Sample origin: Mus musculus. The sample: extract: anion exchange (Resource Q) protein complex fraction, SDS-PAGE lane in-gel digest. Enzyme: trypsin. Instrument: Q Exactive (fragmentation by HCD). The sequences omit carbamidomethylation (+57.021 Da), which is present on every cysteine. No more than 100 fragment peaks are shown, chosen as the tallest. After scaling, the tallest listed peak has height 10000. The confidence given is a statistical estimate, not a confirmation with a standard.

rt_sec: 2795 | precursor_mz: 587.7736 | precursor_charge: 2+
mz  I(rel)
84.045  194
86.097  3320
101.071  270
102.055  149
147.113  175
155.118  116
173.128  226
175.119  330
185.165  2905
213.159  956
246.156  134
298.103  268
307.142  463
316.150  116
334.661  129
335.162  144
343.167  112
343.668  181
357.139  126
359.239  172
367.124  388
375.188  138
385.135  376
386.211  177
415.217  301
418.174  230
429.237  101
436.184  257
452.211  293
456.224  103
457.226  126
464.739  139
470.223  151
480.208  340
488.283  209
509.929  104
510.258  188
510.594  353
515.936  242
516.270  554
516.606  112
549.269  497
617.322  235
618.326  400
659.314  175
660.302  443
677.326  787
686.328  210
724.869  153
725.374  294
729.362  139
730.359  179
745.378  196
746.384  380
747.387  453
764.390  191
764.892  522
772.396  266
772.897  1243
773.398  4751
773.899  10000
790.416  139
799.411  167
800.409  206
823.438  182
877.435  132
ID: (-17.03)-QGESIQLECK (near certain, 99%)
Modified residues: cyclisation to pyroglutamate on the N-terminus
Theoretical neutral mass: 1173.5336 Da
Share of listed intensity explained: 24%
Observed mass: 1173.533 Da
Residues the ladder does not order: Q1-E3
Peak annotations:
imm. L/I: 86.097
y5: 677.326
y4: 549.269
y2: 307.142
y5-NH3: 660.302
b4-H2O: 367.124
b4: 385.135
b5-H2O: 480.208
imm. Q: 101.071
b3: 298.103
y6-H2O: 772.396
y3: 436.184
y3-H2O: 418.174
a1: 84.045
y1: 147.113
y5-H2O: 659.314
imm. E: 102.055
y6: 790.416
y7: 877.435
a4: 357.139